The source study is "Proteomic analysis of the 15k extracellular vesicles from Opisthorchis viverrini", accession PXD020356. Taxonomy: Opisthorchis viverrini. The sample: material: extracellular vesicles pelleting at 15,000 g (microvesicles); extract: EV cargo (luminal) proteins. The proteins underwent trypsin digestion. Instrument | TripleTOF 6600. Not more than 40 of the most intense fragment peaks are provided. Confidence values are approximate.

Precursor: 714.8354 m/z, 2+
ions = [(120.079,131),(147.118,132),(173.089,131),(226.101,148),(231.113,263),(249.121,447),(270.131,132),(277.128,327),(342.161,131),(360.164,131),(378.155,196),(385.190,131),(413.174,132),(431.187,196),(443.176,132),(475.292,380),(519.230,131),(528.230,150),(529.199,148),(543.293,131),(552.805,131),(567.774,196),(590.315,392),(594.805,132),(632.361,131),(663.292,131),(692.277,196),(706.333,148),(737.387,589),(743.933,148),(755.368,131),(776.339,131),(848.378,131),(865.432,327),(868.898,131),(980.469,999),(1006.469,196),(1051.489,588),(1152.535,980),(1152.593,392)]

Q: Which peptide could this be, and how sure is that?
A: EFTADQFDTQVK
Estimated probability: 99%

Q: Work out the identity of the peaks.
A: 120.079 immonium F, 249.121 a2, 431.187 b4-18, 475.292 y4, 567.774 y10-18(2+), 590.315 y5, 692.277 b6, 706.333 precursor-17(2+), 737.387 y6, 865.432 y7, 980.469 y8, 1051.489 y9, 1152.535 y10

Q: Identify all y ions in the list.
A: y4, y5, y6, y7, y8, y9 and y10.

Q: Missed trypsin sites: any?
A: The peptide contains none.